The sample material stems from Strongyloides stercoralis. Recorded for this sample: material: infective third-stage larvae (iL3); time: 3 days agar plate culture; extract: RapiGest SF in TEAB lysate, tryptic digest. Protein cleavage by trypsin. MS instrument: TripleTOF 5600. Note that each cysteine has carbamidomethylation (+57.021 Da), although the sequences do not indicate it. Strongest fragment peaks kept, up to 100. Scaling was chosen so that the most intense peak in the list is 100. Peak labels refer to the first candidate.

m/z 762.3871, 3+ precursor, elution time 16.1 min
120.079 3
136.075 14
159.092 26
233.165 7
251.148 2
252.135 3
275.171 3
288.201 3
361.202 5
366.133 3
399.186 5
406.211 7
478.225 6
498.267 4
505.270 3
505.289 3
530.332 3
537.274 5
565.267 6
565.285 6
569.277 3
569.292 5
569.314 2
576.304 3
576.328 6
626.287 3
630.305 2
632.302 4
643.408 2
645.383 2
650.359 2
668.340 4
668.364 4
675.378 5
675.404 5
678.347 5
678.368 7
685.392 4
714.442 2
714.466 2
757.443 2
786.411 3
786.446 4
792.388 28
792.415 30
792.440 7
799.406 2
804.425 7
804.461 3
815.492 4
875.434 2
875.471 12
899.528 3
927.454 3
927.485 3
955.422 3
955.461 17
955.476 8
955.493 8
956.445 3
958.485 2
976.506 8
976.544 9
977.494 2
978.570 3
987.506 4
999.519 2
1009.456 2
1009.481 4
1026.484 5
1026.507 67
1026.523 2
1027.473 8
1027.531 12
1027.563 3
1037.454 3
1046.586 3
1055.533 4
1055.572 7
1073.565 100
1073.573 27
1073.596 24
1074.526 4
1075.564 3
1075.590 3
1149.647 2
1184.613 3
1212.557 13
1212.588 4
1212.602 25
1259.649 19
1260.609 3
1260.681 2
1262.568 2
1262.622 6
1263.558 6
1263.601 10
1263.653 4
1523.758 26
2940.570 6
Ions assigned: y3 +GAK at 275.171 | y4 +M at 406.211 | y5 +V at 505.289 | y6 +A at 576.328 | y7 +V at 675.378 | y8 +E at 804.425 | y9 +A at 875.471 | y10 +T at 976.506 | y11 +P at 1073.565 | y12 +W at 1259.649 | y20^2 at 1074.526 | b2 +HL at 251.148 | b5 +QAD at 565.267 | b6 +I at 678.347 | b7 +N at 792.388 | b8 +Y at 955.461 | b9 +A at 1026.507 | b10 +W at 1212.588 | y8-H2O at 786.411 | y10-H2O at 958.485 | y11-H2O at 1055.572 | b3-H2O at 361.202 | b9-NH3 at 1009.481 | a5 at 537.274 | a6 at 650.359 | internal PTAE at 399.186 | internal PTAEVA at 569.292 | Y immonium at 136.075 | W immonium at 159.092
Sequence: HLQADINYAWPTAEVAVMGAK (prob. 99%)
Modified residues: none | Precursor error: +3.7 ppm | Bonds covered: 16 of 20 | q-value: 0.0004 | Observed mass: 2284.139 Da